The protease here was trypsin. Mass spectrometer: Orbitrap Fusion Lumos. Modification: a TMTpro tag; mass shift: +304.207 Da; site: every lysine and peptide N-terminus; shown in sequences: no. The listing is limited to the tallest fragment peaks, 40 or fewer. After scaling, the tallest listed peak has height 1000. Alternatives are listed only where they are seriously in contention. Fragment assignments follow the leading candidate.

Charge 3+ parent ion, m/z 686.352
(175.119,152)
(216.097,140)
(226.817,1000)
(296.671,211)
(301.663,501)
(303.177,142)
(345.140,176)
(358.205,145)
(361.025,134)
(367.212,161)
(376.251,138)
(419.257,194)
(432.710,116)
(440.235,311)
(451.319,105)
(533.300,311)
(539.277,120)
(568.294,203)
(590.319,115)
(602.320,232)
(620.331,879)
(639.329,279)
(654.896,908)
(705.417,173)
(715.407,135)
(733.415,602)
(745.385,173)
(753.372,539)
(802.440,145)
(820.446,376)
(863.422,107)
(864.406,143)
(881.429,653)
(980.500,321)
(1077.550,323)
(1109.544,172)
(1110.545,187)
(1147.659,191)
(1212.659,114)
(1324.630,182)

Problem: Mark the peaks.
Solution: 175.119 y1 +R; 303.177 y2 +Q; 440.235 y3 +H; 568.294 y4 +Q; 639.329 y5 +A; 753.372 y6 +N; 881.429 y7 +Q; 980.500 y8 +V; 1109.544 y9 +E; 1324.630 y11 +SQ; 419.257 b1 +N; 533.300 b2 +N; 620.331 b3 +S; 733.415 b4 +L; 820.446 b5 +S; 1077.550 b7 +QE; 864.406 y7-NH3; 432.710 y7-NH3++; 602.320 b3-H2O; 715.407 b4-H2O; 802.440 b5-H2O; 705.417 a4; 216.097 int(SQ); 345.140 int(SQE); 1110.545 y9 iso1

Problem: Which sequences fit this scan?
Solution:
1. NNSLSQEVQNAQHQR (confident)

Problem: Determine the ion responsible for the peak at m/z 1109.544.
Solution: m/z 1109.544 corresponds to y9, i.e. the last 9 residues (EVQNAQHQR), charge 1+.